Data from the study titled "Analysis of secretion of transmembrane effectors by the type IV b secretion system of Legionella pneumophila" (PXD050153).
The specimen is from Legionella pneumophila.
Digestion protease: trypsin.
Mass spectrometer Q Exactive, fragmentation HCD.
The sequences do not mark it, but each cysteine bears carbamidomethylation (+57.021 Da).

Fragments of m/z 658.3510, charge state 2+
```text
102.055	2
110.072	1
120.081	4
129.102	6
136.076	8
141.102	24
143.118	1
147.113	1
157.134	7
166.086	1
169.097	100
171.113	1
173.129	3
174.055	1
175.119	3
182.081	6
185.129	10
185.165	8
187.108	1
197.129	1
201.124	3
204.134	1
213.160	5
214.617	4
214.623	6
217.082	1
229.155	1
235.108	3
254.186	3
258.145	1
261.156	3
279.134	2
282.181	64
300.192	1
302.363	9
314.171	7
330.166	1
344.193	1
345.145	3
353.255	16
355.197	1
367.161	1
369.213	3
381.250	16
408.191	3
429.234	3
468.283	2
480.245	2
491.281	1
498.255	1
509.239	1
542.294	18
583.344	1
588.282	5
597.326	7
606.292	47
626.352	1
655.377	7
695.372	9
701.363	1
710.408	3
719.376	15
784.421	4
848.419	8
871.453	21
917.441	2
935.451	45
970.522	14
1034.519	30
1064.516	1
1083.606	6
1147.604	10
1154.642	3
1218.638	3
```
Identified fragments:
147.113,y1
204.134,y2
261.156,y3
408.191,y4
509.239,y5
606.292,y6
719.376,y7
848.419,y8
935.451,y9
1034.519,y10
1147.604,y11
1218.638,y12
169.097,b2
282.181,b3
381.250,b4
468.283,b5
597.326,b6
710.408,b7
129.102,y1-H2O
187.108,y2-NH3
344.193,y4-CH4SO
542.294,y6-CH4SO
588.282,y6-H2O
655.377,y7-CH4SO
701.363,y7-H2O
784.421,y8-CH4SO
871.453,y9-CH4SO
917.441,y9-H2O
970.522,y10-CH4SO
1083.606,y11-CH4SO
1154.642,y12-CH4SO
141.102,a2
254.186,a3
353.255,a4
626.352,precursor-CH4SO^2
157.134,internal AI-CO
185.129,internal AI
185.165,internal IV-CO
213.160,internal IV
217.082,internal SE
300.192,internal IVS
330.166,internal SEL
429.234,internal IVSE
102.055,E immonium
Assignment: PAIVSELPTM(ox)GGK (confidence 99%)
Modified residues: oxidation on M10
Chemical formula: C57H98N14O19S
Intensity explained: 85%
Organism: Legionella pneumophila
Neutral mass: 1314.687 Da
Order not fixed by the main ion series: none